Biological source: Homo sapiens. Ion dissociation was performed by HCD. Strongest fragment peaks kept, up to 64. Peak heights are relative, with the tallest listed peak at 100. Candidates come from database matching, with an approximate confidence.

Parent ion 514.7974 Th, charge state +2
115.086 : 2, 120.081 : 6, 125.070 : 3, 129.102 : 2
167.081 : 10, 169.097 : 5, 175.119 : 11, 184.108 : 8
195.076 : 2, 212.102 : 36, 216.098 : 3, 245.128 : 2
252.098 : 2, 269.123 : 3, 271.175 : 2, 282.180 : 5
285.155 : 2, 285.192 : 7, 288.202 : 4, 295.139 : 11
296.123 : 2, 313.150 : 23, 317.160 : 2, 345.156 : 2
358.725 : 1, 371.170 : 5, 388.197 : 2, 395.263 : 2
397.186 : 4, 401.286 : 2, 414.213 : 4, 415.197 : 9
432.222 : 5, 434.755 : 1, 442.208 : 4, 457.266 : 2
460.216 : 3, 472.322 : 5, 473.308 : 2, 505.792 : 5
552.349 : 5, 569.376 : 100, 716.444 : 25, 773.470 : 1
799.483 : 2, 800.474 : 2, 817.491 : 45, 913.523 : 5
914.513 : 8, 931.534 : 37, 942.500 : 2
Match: PNTFPAILR (prob. 99%)
Share of listed intensity explained: 87%
Protein match: N-acetylglucosamine-6-sulfatase (GNS, P15586)
Residues: 129-137
Interpreted peaks:
* 175.119 = y1
* 288.202 = y2
* 401.286 = y3
* 472.322 = y4
* 569.376 = y5
* 285.192 = y5^2
* 716.444 = y6
* 358.725 = y6^2
* 817.491 = y7
* 931.534 = y8
* 212.102 = b2
* 313.150 = b3
* 460.216 = b4
* 271.175 = y2-NH3
* 552.349 = y5-NH3
* 799.483 = y7-H2O
* 913.523 = y8-H2O
* 914.513 = y8-NH3
* 457.266 = y8-H2O^2
* 195.076 = b2-NH3
* 295.139 = b3-H2O
* 296.123 = b3-NH3
* 442.208 = b4-H2O
* 184.108 = a2
* 285.155 = a3
* 432.222 = a4
* 505.792 = precursor-H2O^2
* 169.097 = PA internal
* 216.098 = NT internal
* 245.128 = FP internal
* 282.180 = PAI internal
* 395.263 = PAIL internal
* 120.081 = immonium F